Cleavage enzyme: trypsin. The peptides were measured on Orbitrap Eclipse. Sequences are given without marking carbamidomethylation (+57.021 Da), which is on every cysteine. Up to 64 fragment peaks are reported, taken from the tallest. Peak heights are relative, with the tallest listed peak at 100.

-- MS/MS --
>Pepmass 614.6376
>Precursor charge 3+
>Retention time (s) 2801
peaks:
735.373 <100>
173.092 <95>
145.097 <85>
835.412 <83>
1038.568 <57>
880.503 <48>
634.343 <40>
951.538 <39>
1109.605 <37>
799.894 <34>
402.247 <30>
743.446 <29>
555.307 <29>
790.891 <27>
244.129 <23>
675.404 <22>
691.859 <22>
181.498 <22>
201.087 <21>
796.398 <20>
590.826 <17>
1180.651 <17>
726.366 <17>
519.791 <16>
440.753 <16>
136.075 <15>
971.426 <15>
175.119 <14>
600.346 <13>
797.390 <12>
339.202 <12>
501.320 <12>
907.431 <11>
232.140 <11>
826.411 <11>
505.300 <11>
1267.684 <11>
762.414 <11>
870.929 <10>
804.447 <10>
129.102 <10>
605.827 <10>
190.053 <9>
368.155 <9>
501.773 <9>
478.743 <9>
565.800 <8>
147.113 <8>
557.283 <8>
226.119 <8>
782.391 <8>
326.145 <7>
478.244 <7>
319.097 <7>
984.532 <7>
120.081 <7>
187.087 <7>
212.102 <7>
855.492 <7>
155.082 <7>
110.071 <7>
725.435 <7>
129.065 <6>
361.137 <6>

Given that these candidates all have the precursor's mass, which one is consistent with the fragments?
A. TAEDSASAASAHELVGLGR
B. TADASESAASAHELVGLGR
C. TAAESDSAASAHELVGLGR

Choose C, TAAESDSAASAHELVGLGR. b and y ions matched: 19 for A, 19 for B and 23 for C.

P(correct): 99%
Peak labels: 110.071 = immonium H; 145.097 = a2; 155.082 = b2-H2O; 173.092 = b2; 175.119 = y1; 201.087 = int. AE; 226.119 = b3-H2O; 232.140 = y2; 244.129 = b3; 361.137 = int. SDSA; 402.247 = y4; 440.753 = y8 2+; 501.320 = y5; 519.791 = y10 2+; 555.307 = y11 2+; 590.826 = y12 2+; 634.343 = y13 2+; 691.859 = y14 2+; 725.435 = y7-H2O; 726.366 = y15-H2O 2+; 735.373 = y15 2+; 743.446 = y7; 790.891 = y16-H2O 2+; 799.894 = y16 2+; 826.411 = y17-H2O 2+; 835.412 = y17 2+; 870.929 = y18 2+; 880.503 = y8; 951.538 = y9; 1038.568 = y10; 1109.605 = y11; 1180.651 = y12; 1267.684 = y13